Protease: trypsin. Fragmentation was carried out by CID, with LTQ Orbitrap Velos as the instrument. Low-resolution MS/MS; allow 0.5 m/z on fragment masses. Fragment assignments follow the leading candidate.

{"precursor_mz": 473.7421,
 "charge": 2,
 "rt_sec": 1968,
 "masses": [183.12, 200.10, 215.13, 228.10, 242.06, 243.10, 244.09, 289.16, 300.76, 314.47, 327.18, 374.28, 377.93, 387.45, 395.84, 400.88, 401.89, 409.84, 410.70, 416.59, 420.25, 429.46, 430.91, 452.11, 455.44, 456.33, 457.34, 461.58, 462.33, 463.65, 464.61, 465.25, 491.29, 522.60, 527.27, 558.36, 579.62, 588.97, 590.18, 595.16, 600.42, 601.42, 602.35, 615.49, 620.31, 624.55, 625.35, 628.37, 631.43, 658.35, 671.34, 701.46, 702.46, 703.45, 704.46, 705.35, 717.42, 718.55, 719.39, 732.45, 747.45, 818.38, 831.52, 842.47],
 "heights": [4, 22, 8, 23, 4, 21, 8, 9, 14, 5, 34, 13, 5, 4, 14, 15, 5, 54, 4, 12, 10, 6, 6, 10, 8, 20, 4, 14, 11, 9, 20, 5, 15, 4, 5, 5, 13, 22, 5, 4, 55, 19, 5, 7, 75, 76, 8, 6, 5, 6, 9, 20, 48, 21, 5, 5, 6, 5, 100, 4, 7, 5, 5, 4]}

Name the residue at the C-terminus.
Arginine, symbol R.

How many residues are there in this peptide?
9 amino acid residues.

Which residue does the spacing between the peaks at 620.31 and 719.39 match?
The distance between the peaks is 99.08, which fits the residue mass of valine (V), 99.07.

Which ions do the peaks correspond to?
y3 +GGR: 289.16
y4 +M: 420.25
y5 +A: 491.29
y6 +E: 620.31
y7 +V: 719.39
b2 +NL: 228.10
b3 +V: 327.18
b4 +E: 456.33
b5 +A: 527.27
b6 +M: 658.35
y2-NH3: 215.13
a2: 200.10
precursor-H2O^2: 464.61
b4 13C: 457.34

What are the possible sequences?
NLVEAMGGR, probability 0.99

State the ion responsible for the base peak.
The ion y7 gives the peak at m/z 719.39; it corresponds to the last 7 residues (VEAMGGR), charge 1+.

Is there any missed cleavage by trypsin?
No.

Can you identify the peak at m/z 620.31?
m/z 620.31 is assigned as y6, that is, the last 6 residues (EAMGGR), charge 1+.